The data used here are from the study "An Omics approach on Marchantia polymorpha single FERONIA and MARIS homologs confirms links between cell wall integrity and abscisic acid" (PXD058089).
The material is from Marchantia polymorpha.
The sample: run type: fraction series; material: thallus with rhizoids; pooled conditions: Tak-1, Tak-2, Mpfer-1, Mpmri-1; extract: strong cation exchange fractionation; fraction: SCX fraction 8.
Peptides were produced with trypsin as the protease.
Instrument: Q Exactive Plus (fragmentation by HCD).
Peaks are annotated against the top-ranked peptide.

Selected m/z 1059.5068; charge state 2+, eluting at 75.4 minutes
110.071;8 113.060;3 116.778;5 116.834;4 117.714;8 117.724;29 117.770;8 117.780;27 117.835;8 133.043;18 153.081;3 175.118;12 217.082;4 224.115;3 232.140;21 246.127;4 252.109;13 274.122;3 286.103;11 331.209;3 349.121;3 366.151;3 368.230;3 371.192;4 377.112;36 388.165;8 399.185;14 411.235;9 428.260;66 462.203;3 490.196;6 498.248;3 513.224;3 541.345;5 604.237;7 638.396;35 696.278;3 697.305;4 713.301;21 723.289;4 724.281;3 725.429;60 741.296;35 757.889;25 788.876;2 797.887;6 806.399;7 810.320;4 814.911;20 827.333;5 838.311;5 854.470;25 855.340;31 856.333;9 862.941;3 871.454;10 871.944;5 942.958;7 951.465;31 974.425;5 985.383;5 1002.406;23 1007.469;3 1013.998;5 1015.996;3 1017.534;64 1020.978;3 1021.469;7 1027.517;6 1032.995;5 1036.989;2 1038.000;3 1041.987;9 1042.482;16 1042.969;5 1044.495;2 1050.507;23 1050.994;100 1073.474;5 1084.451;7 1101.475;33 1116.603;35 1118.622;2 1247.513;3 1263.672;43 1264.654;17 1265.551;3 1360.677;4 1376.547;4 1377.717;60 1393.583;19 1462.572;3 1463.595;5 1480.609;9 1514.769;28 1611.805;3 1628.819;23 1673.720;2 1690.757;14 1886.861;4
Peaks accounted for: 175.118 (y1) | 232.140 (y2) | 331.209 (y3) | 428.260 (y4) | 541.345 (y5) | 638.396 (y6) | 725.429 (y7) | 854.470 (y8) | 1017.534 (y9) | 1116.603 (y10) | 1263.672 (y11) | 1377.717 (y12) | 1514.769 (y13) | 757.889 (y13^2) | 1628.819 (y14) | 814.911 (y14^2) | 871.454 (y15^2) | 951.465 (y16^2) | 1015.996 (y17^2) | 217.082 (b2) | 377.112 (b3) | 490.196 (b4) | 604.237 (b5) | 741.296 (b6) | 855.340 (b7) | 1002.406 (b8) | 1101.475 (b9) | 1393.583 (b11) | 1480.609 (b12) | 1690.757 (b14) | 1886.861 (b16) | 411.235 (y4-NH3) | 1360.677 (y12-NH3) | 806.399 (y14-NH3^2) | 862.941 (y15-NH3^2) | 942.958 (y16-NH3^2) | 1007.469 (y17-NH3^2) | 723.289 (b6-H2O) | 838.311 (b7-NH3) | 985.383 (b8-NH3) | 1084.451 (b9-NH3) | 1247.513 (b10-NH3) | 1376.547 (b11-NH3) | 1463.595 (b12-NH3) | 1673.720 (b14-NH3) | 349.121 (a3) | 462.203 (a4) | 713.301 (a6) | 1073.474 (a9) | 1050.507 (parent-H2O^2) | 1050.994 (parent-NH3^2) | 224.115 (internal NH-CO) | 246.127 (internal C(cam)I-CO) | 252.109 (internal NH) | 274.122 (internal C(cam)I) | 366.151 (internal NHN) | 388.165 (internal C(cam)IN) | 498.248 (internal HNFV) | 110.071 (imm. H) | 133.043 (imm. C(cam))
Top candidate: SEC(cam)INHNFVYESPLPVGR (prob. 99%)
Modifications: carbamidomethylation on C3
Calculated mass: 2117.0000 Da
Error: -0.5 ppm
Bonds covered: 17 of 17
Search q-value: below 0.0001
Observed mass: 2116.999 Da
Order taken from the database: none